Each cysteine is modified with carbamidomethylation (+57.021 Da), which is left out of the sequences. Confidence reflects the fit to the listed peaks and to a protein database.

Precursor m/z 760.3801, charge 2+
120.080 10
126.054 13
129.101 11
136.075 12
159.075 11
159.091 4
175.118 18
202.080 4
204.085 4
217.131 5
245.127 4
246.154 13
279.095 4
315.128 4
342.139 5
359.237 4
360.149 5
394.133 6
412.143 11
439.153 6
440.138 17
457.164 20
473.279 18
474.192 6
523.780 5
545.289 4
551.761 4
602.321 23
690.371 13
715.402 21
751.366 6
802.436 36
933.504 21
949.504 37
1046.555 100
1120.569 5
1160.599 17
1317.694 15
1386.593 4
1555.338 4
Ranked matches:
  TGSNNPFSLENIAR	secure
Mods: none; Formula: C64H102N20O23; Monoisotopic mass: 1518.7427 Da; Error: +2.0 ppm; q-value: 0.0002; From protein: Clathrin coat assembly protein AP180B (YAP1802, P53309); Taxon: Saccharomyces cerevisiae; Measured neutral mass: 1518.746 Da
Assignments:
- imm(F), 120.080
- b2, 159.075
- y1, 175.118
- internal SN, 202.080
- internal PF-CO, 217.131
- internal PF, 245.127
- y2, 246.154
- b4-H2O, 342.139
- y3, 359.237
- b4, 360.149
- b5-NH3, 457.164
- y4, 473.279
- b5, 474.192
- y9++, 523.780
- y5, 602.321
- y6, 715.402
- precursor-H2O++, 751.366
- y7, 802.436
- y8, 949.504
- y9, 1046.555
- y10, 1160.599

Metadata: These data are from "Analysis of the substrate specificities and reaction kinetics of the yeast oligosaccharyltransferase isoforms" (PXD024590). This one is from Saccharomyces cerevisiae. Sample conditions: strain: BY4742 derivative; material: purified oligosaccharyltransferase complex; genotype: OST3 complex only (ost6 deletion, OST3 overexpression, OST4-1D4 tag); extract: tryptic peptides, EndoH deglycosylated. Cleavage enzyme: trypsin. Run on Q Exactive, fragmented with HCD.